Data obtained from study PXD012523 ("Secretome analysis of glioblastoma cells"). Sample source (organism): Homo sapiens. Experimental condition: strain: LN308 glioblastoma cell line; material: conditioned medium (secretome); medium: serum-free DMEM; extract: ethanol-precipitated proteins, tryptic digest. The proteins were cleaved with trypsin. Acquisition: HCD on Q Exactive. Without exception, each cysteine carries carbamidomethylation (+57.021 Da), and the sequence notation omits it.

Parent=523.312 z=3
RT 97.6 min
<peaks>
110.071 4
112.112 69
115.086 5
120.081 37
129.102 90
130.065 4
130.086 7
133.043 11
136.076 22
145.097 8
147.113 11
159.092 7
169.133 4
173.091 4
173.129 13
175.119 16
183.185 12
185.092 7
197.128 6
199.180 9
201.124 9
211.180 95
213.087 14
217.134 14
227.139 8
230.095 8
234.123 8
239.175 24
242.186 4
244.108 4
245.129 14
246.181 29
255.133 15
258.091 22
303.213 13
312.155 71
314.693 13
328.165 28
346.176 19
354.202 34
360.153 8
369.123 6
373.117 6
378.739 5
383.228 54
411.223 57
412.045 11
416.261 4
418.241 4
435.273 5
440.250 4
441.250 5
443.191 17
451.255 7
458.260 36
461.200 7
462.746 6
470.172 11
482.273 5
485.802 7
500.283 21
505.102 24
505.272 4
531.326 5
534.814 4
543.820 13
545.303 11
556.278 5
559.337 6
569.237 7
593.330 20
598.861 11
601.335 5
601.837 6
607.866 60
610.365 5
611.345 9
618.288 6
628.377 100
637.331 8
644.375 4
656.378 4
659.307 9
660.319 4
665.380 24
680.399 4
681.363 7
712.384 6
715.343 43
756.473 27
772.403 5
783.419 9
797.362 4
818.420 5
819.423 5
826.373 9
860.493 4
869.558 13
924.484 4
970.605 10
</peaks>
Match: (+26.02)-VLDPFTIKPLDRK (0.85)
Modifications: an acetaldehyde adduct on the N-terminus | Cleavages seen: 11 of 12 | Source protein: Transketolase (TKT, P29401) | Protein's organism: Homo sapiens
Labelled peaks: imm F (120.081), y1-H2O (129.102), y1-NH3 (130.086), y1 (147.113), a2 (211.180), b2 (239.175), y2 (303.213), y5 2+ (314.693), int(PFT-H2O) (328.165), int(PFT) (346.176), b3 (354.202), int(DPF) (360.153), y6 2+ (378.739), y3 (418.241), b4 (451.255), int(DPFT) (461.200), int(PLDR) (482.273), y8 2+ (485.802), y4 (531.326), y9 2+ (559.337), y10-H2O 2+ (598.861), y10 2+ (607.866), y5-H2O (610.365), y5-NH3 (611.345), y5 (628.377), y11-H2O 2+ (656.378), y11 2+ (665.380), b6-H2O (681.363), y6 (756.473), y7 (869.558), y8 (970.605)